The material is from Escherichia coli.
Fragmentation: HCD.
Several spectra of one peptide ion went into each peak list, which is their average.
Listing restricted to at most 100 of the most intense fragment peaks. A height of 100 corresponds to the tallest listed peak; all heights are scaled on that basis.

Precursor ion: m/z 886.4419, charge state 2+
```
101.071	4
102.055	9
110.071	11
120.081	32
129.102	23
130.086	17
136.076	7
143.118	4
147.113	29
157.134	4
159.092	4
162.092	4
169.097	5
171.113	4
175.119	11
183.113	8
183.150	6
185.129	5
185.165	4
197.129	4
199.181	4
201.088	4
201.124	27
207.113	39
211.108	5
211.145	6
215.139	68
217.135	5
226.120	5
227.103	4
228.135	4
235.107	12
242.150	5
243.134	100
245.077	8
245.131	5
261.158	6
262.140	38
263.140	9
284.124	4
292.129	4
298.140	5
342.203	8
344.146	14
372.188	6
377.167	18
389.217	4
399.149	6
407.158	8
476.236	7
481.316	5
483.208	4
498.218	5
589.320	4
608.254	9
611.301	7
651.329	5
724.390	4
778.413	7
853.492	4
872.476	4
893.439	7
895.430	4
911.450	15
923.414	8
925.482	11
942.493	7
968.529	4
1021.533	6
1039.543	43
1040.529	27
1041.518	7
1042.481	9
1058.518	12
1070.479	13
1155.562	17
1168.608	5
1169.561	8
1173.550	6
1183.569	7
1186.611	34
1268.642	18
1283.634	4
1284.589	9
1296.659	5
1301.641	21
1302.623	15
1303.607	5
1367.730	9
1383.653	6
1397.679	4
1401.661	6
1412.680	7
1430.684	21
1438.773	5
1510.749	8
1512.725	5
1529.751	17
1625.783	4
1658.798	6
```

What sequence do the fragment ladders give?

With a charge of 2+, the precursor at m/z 886.4419 amounts to 1770.869 Da as a neutral molecule.

y series (read from the C-terminus; start 19.018, water plus a proton):
y1 147.113: +128.095 = K
y2 262.140: +115.027 = D
y3 377.167: +115.027 = D
y4 476.236: +99.069 = V
y5 589.320: +113.084 = L/I
y 1301.641: +712.321 = a stretch that the mass alone does not identify
y 1430.684: +129.043 = E
y 1529.751: +99.067 = V
y 1658.798: +129.047 = E
Gap from the last y ion to MH+: 113.08 = L/I

Here is the b series, read from the N-terminus and starting from a proton (1.007):
b2 243.134: +242.127 = a gap (could be E + L/I, or K + N, in either order)
b3 342.203: +99.069 = V
b 608.254: +266.051 = a stretch that the mass alone does not identify
b 923.414: +315.160 = a stretch that the mass alone does not identify
b 1070.479: +147.065 = F
b 1183.569: +113.090 = L/I
b 1296.659: +113.090 = L/I
b 1510.749: +214.090 = a gap (could be D + V, in either order)
b 1625.783: +115.034 = D
(MH+ - H2O) less the final b ion: 128.08 = K

Across the two ladders, b 608.254 to the complement of y 1301.641: 137.01 = D(+21.98)

These singly charged ions give only part of the sequence: LEVED[+21.9819]{315.160}FLLVDDK. Each L may be isoleucine.

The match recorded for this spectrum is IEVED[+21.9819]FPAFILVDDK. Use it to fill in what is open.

FPA weighs 315.158, for the gap of 315.160.
The whole peptide comes to 1770.869 Da, against 1770.869 measured.

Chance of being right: 99%
Peak annotations: 243.13 is b2 | 215.14 is a2 | 262.14 is y2 | 120.08 is imm. F | 147.11 is y1 | 129.10 is y1-H2O | 1430.68 is y12 | 1301.64 is y11 | 1268.64 is a11 | 377.17 is y3 | 130.09 is y1-NH3 | 1155.56 is a10 | 1529.75 is y13 | 1302.62 is y11 isotope | 1070.48 is b9 | 608.25 is b5 | 1042.48 is a9 | 263.14 is y2 isotope | 102.06 is imm. E | 923.41 is b8 | 1510.75 is b13 | 342.20 is b3 | 1412.68 is y12-H2O | 476.24 is y4 | 1183.57 is b10 | 1658.80 is y14 | 261.16 is internal FI | 169.10 is internal PA | 1512.73 is y13-NH3 | 217.14 is internal FP-CO | 1303.61 is y11 2nd isotope | 651.33 is y11 2+ | 1296.66 is b11 | 245.13 is internal FP | 589.32 is y5 | 895.43 is a8 | 1625.78 is b14 | 1283.63 is y11-H2O